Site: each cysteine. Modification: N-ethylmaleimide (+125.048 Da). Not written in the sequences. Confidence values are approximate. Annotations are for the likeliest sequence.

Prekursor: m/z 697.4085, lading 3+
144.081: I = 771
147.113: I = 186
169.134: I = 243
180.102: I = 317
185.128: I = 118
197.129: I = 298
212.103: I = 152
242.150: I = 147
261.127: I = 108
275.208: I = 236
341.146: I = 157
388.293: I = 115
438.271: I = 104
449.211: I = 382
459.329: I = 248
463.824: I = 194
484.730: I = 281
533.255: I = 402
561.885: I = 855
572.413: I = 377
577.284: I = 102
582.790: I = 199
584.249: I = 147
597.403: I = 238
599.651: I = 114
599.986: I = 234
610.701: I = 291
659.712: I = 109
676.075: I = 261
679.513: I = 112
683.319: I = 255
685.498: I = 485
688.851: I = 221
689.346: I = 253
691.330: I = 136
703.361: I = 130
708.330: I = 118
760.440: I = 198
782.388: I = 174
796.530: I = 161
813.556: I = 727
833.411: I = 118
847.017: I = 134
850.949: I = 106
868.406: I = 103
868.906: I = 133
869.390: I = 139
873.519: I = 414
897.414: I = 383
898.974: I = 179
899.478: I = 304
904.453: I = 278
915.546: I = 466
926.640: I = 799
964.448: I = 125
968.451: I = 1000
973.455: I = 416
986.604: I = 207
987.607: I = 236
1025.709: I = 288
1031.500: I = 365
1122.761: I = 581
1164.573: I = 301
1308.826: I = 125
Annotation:
* 147.113 = y1
* 275.208 = y2
* 388.293 = y3
* 459.329 = y4
* 572.413 = y5
* 685.498 = y6
* 813.556 = y7
* 926.640 = y8
* 463.824 = y8 2+
* 1025.709 = y9
* 1122.761 = y10
* 561.885 = y10 2+
* 597.403 = y11 2+
* 1308.826 = y12
* 847.017 = y16 2+
* 915.546 = y17 2+
* 610.701 = y17 3+
* 659.712 = y18 3+
* 261.127 = b2
* 584.249 = b5
* 683.319 = b6
* 782.388 = b7
* 897.414 = b8
* 449.211 = b8 2+
* 968.451 = b9
* 484.730 = b9 2+
* 533.255 = b10 2+
* 1164.573 = b11
* 582.790 = b11 2+
* 703.361 = b13 2+
* 796.530 = y7-NH3
* 197.129 = b2-CH4SO
* 833.411 = b8-CH4SO
* 904.453 = b9-CH4SO
* 676.075 = precursor-CH4SO 3+
* 185.128 = int LA
* 242.150 = int LQ
* 438.271 = int PVLQ
Call: IM(+15.99)HGEVVDAPVLQILAIKK
Confidence: confident
Molecular formula: C95H164N24O26S | Monoisotopic mass: 2089.1969 Da | Mass error: +3.2 ppm | Intensity explained: 67% | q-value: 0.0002 | Source protein: Replication protein A 70 kDa DNA-binding subunit (RPA1, Q24492) | Protein's organism: Drosophila melanogaster | Order taken from the database: G4-E5

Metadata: Taxon: Drosophila melanogaster. Proteins were proteolysed with trypsin. Instrument used: Q Exactive Plus. Fragmentation used: HCD.